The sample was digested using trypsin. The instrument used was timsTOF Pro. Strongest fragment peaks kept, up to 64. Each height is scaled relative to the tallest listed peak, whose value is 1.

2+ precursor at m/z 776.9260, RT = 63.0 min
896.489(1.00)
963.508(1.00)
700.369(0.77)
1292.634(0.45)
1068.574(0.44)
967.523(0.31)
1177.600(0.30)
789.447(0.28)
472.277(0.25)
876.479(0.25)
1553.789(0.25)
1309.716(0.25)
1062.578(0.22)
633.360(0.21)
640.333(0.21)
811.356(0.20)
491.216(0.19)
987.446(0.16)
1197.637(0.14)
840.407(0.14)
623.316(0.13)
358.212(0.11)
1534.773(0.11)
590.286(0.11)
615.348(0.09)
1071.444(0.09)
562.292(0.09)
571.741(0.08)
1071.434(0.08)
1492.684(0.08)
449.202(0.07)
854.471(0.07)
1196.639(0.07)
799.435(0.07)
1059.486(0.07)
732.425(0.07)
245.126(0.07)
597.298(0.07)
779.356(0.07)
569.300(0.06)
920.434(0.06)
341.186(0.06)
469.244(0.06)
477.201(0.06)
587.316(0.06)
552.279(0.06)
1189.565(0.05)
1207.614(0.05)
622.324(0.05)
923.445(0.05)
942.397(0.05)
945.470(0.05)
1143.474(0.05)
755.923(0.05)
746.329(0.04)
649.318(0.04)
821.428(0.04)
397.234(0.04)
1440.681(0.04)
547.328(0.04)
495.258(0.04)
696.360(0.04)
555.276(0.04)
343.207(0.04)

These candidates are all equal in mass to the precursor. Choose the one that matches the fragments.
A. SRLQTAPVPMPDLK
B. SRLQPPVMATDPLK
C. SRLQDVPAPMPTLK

Select A (SRLQTAPVPMPDLK).

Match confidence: 99%
Fragment matches:
y8	896.489
y6	700.369
y10	1068.574
y9	967.523
y4	472.277
y12	1309.716
b6-NH3	640.333
y11	1196.639
y7	799.435
b5-NH3	569.300